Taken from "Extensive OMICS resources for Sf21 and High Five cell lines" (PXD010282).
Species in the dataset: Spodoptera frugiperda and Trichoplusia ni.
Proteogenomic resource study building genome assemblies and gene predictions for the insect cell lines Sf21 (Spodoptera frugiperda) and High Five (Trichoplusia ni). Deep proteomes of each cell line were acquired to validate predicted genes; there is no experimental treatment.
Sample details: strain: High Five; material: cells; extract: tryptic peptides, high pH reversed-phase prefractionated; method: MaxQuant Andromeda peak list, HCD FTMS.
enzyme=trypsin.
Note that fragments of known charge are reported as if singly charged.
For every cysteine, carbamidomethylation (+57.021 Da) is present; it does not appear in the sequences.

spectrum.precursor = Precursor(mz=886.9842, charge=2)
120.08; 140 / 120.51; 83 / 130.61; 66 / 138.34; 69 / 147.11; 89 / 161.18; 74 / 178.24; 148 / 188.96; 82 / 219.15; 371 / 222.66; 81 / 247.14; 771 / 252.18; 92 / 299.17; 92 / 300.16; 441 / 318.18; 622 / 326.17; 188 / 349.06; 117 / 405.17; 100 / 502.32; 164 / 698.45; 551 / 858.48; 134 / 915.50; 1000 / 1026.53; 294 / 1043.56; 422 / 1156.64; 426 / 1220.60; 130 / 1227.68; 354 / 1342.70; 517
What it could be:
  VFALDALQGCPVELLK | 0.99
PTMs: only the fixed ones | Precursor mass error: -0.2 ppm | Bonds covered: 11 of 15 | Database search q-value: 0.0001 | Species: Trichoplusia ni | Neutral mass: 1771.954 Da | Residues the ladder does not order: V1-F2, P11-V12, E13-L15
Peaks accounted for:
147.11,y1
502.32,y4
698.45,y6
1043.56,y9
1156.64,y10
1227.68,y11
1342.70,y12
247.14,b2
318.18,b3
858.48,b8
915.50,b9
1026.53,y9-NH3
219.15,a2
300.16,internal ALD
326.17,internal PVE
120.08,Imm-F